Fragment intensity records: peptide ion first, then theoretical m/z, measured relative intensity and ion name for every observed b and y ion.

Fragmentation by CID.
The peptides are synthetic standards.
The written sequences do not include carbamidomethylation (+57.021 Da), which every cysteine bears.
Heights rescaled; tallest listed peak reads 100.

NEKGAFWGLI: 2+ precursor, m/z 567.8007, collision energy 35
244.093 | 4 <b2>
245.186 | 5 <y2>
302.207 | 5 <y3>
324.161 | 1 <b6^2>
372.188 | 4 <b3>
417.201 | 3 <b7^2>
429.209 | 2 <b4>
445.711 | 18 <b8^2>
488.287 | 36 <y4>
500.246 | 14 <b5>
502.253 | 100 <b9^2>
510.779 | 7 <y9^2>
635.355 | 9 <y5>
647.315 | 16 <b6>
763.414 | 3 <y7>
833.394 | 19 <b7>
890.416 | 21 <b8>
891.509 | 18 <y8>
1003.500 | 17 <b9>
1020.551 | 1 <y9>

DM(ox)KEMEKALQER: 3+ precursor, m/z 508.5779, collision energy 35
175.119 | 21 <y1>
196.086 | 1 <b3^2>
263.070 | 13 <b2>
273.156 | 4 <y4^2>
304.162 | 9 <y2>
308.674 | 4 <y5^2>
326.127 | 3 <b5^2>
372.722 | 19 <y6^2>
391.165 | 10 <b3>
432.220 | 56 <y3>
437.243 | 32 <y7^2>
454.696 | 11 <b7^2>
490.215 | 81 <b8^2>
520.207 | 10 <b4>
545.304 | 65 <y4>
567.285 | 45 <y9^2>
610.786 | 6 <b10^2>
616.341 | 91 <y5>
631.332 | 100 <y10^2>
651.248 | 8 <b5>
675.307 | 12 <b11^2>
704.850 | 9 <y11^2>
744.436 | 14 <y6>
780.290 | 15 <b6>
873.479 | 3 <y7>
908.385 | 4 <b7>
979.422 | 1 <b8>
1004.519 | 2 <y8>
1092.506 | 1 <b9>
1133.562 | 1 <y9>
1220.565 | 1 <b10>

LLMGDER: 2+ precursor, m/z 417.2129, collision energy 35
175.119 | 1 <y1>
227.175 | 37 <b2>
304.129 | 12 <y5^2>
304.162 | 12 <y2>
358.216 | 5 <b3>
360.671 | 1 <y6^2>
476.210 | 17 <y4>
530.264 | 5 <b5>
607.250 | 100 <y5>
659.307 | 1 <b6>
720.334 | 3 <y6>

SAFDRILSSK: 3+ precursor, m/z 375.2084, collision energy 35
147.113 | 1 <y1>
159.076 | 10 <b2>
161.092 | 1 <y3^2>
217.634 | 1 <y4^2>
234.145 | 1 <y2>
274.176 | 1 <y5^2>
289.140 | 1 <b5^2>
306.145 | 1 <b3>
321.177 | 2 <y3>
345.682 | 1 <b6^2>
352.227 | 1 <y6^2>
402.224 | 1 <b7^2>
409.740 | 6 <y7^2>
421.172 | 1 <b4>
434.261 | 2 <y4>
445.740 | 1 <b8^2>
483.274 | 100 <y8^2>
489.256 | 1 <b9^2>
518.793 | 3 <y9^2>
547.345 | 1 <y5>
577.273 | 1 <b5>
690.357 | 1 <b6>
703.446 | 1 <y6>
803.441 | 1 <b7>
890.473 | 1 <b8>

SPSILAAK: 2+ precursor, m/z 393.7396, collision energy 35
147.113 | 4 <y1>
185.092 | 55 <b2>
218.150 | 4 <y2>
258.181 | 1 <y5^2>
272.124 | 4 <b3>
289.187 | 12 <y3>
301.697 | 4 <y6^2>
350.224 | 79 <y7^2>
385.208 | 100 <b4>
402.271 | 27 <y4>
498.292 | 6 <b5>
515.355 | 13 <y5>
569.329 | 2 <b6>
602.387 | 92 <y6>
640.366 | 3 <b7>
699.440 | 8 <y7>

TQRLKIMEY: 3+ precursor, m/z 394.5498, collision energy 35
182.081 | 17 <y1>
193.611 | 1 <b3^2>
230.114 | 1 <b2>
250.153 | 1 <b4^2>
311.124 | 1 <y2>
314.200 | 1 <b5^2>
342.175 | 1 <y5^2>
370.742 | 1 <b6^2>
386.215 | 1 <b3>
398.717 | 1 <y6^2>
436.263 | 9 <b7^2>
442.164 | 1 <y3>
476.768 | 1 <y7^2>
499.299 | 2 <b4>
500.784 | 100 <b8^2>
540.797 | 1 <y8^2>
555.248 | 1 <y4>
627.394 | 1 <b5>
683.343 | 1 <y5>
740.478 | 1 <b6>
796.427 | 1 <y6>
871.518 | 1 <b7>
952.528 | 1 <y7>
1000.561 | 1 <b8>

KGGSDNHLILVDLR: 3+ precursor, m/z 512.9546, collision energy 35
175.119 | 1 <y1>
243.145 | 1 <b3>
251.653 | 1 <y4^2>
280.127 | 1 <b6^2>
288.203 | 56 <y2>
308.195 | 1 <y5^2>
330.177 | 1 <b4>
348.657 | 11 <b7^2>
364.737 | 1 <y6^2>
403.230 | 1 <y3>
405.199 | 29 <b8^2>
421.279 | 1 <y7^2>
445.204 | 6 <b5>
461.741 | 24 <b9^2>
489.808 | 1 <y8^2>
502.298 | 9 <y4>
518.283 | 6 <b10^2>
546.830 | 11 <y9^2>
559.247 | 2 <b6>
567.817 | 8 <b11^2>
604.343 | 1 <y10^2>
615.382 | 18 <y5>
625.330 | 100 <b12^2>
647.859 | 1 <y11^2>
676.370 | 1 <y12^2>
696.306 | 11 <b7>
704.881 | 20 <y13^2>
728.466 | 22 <y6>
809.390 | 2 <b8>
841.551 | 3 <y7>
922.474 | 2 <b9>
1035.558 | 1 <b10>

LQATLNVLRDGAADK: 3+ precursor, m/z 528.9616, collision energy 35
167.092 | 1 <y3^2>
231.121 | 1 <y5^2>
242.150 | 14 <b2>
262.140 | 1 <y2>
313.187 | 3 <b3>
333.177 | 1 <y3>
366.685 | 1 <y7^2>
404.214 | 1 <y4>
414.235 | 1 <b4>
423.227 | 1 <y8^2>
461.235 | 4 <y5>
472.762 | 1 <y9^2>
505.311 | 1 <b9^2>
529.783 | 1 <y10^2>
562.825 | 1 <b10^2>
576.262 | 1 <y6>
586.325 | 6 <y11^2>
591.336 | 1 <b11^2>
626.854 | 1 <b12^2>
636.849 | 14 <y12^2>
641.362 | 1 <b6>
672.367 | 100 <y13^2>
719.886 | 1 <b14^2>
732.363 | 1 <y7>
736.397 | 8 <y14^2>
740.430 | 1 <b7>
845.448 | 1 <y8>
853.514 | 1 <b8>
944.516 | 1 <y9>
1009.615 | 1 <b9>
1058.559 | 1 <y10>
1171.643 | 1 <y11>
1272.691 | 1 <y12>

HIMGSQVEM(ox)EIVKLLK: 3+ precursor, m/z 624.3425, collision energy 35
187.144 | 1 <y3^2>
251.150 | 11 <b2>
251.192 | 11 <y4^2>
260.197 | 3 <y2>
357.268 | 1 <y6^2>
373.281 | 3 <y3>
377.189 | 2 <b7^2>
382.191 | 1 <b3>
439.212 | 1 <b4>
441.711 | 3 <b8^2>
495.307 | 6 <y8^2>
501.376 | 4 <y4>
515.228 | 2 <b9^2>
526.244 | 2 <b5>
559.828 | 5 <y9^2>
579.750 | 4 <b10^2>
600.444 | 8 <y5>
609.362 | 6 <y10^2>
636.292 | 3 <b11^2>
654.303 | 9 <b6>
673.392 | 1 <y11^2>
685.826 | 2 <b12^2>
713.528 | 6 <y6>
716.908 | 2 <y12^2>
745.418 | 11 <y13^2>
749.873 | 3 <b13^2>
753.371 | 8 <b7>
806.415 | 14 <b14^2>
810.939 | 100 <y14^2>
842.571 | 5 <y7>
862.957 | 13 <b15^2>
867.481 | 27 <y15^2>
882.414 | 6 <b8>
989.606 | 5 <y8>
1029.449 | 1 <b9>
1118.649 | 2 <y9>
1158.492 | 2 <b10>
1217.717 | 1 <y10>
1271.576 | 1 <b11>
1345.776 | 1 <y11>
1370.644 | 2 <b12>
1498.739 | 1 <b13>

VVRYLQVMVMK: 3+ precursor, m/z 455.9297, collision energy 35
147.113 | 5 <y1>
178.126 | 2 <b3^2>
189.114 | 2 <y3^2>
199.144 | 25 <b2>
254.635 | 4 <y4^2>
259.658 | 7 <b4^2>
278.153 | 6 <y2>
304.169 | 9 <y5^2>
316.200 | 15 <b5^2>
355.245 | 9 <b3>
368.198 | 12 <y6^2>
377.222 | 23 <y3>
380.229 | 58 <b6^2>
429.763 | 26 <b7^2>
495.284 | 10 <b8^2>
506.272 | 6 <y8^2>
508.262 | 49 <y4>
518.309 | 4 <b4>
544.818 | 9 <b9^2>
584.323 | 100 <y9^2>
607.331 | 72 <y5>
610.338 | 66 <b10^2>
631.393 | 13 <b5>
633.857 | 49 <y10^2>
735.389 | 16 <y6>
759.451 | 20 <b6>
848.473 | 1 <y7>
858.520 | 5 <b7>
989.560 | 1 <b8>
1088.629 | 1 <b9>

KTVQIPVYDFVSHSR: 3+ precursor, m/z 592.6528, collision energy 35
175.119 | 2 <y1>
200.109 | 2 <y3^2>
229.142 | 1 <b4^2>
230.150 | 2 <b2>
243.625 | 5 <y4^2>
262.151 | 9 <y2>
293.159 | 6 <y5^2>
329.218 | 11 <b3>
334.211 | 6 <b6^2>
366.693 | 22 <y6^2>
399.210 | 19 <y3>
424.206 | 12 <y7^2>
457.277 | 4 <b4>
465.276 | 1 <b8^2>
486.242 | 97 <y4>
505.738 | 25 <y8^2>
522.790 | 6 <b9^2>
555.272 | 5 <y9^2>
570.361 | 41 <b5>
585.310 | 38 <y5>
596.324 | 1 <b10^2>
603.799 | 24 <y10^2>
645.858 | 2 <b11^2>
660.341 | 28 <y11^2>
667.414 | 3 <b6>
689.374 | 3 <b12^2>
724.370 | 15 <y12^2>
732.379 | 26 <y6>
757.904 | 5 <b13^2>
766.482 | 35 <b7>
773.904 | 52 <y13^2>
801.420 | 5 <b14^2>
824.428 | 100 <y14^2>
847.406 | 28 <y7>
929.545 | 6 <b8>
1010.469 | 18 <y8>
1044.572 | 27 <b9>
1109.537 | 2 <y9>
1191.641 | 11 <b10>
1206.590 | 31 <y10>
1290.709 | 1 <b11>
1319.674 | 3 <y11>
1377.741 | 1 <b12>
1447.733 | 1 <y12>

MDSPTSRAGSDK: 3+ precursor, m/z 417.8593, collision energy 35
147.113 | 1 <y1>
175.090 | 1 <y3^2>
239.119 | 1 <y5^2>
247.075 | 18 <b2>
262.140 | 1 <y2>
317.169 | 1 <y6^2>
334.107 | 3 <b3>
349.172 | 1 <y3>
360.685 | 1 <y7^2>
388.174 | 1 <b7^2>
406.193 | 15 <y4>
411.209 | 2 <y8^2>
423.692 | 1 <b8^2>
431.159 | 1 <b4>
452.203 | 1 <b9^2>
459.736 | 20 <y9^2>
477.230 | 1 <y5>
495.719 | 10 <b10^2>
503.252 | 85 <y10^2>
532.207 | 1 <b5>
553.233 | 4 <b11^2>
560.765 | 100 <y11^2>
720.363 | 1 <y7>
821.411 | 1 <y8>
918.464 | 1 <y9>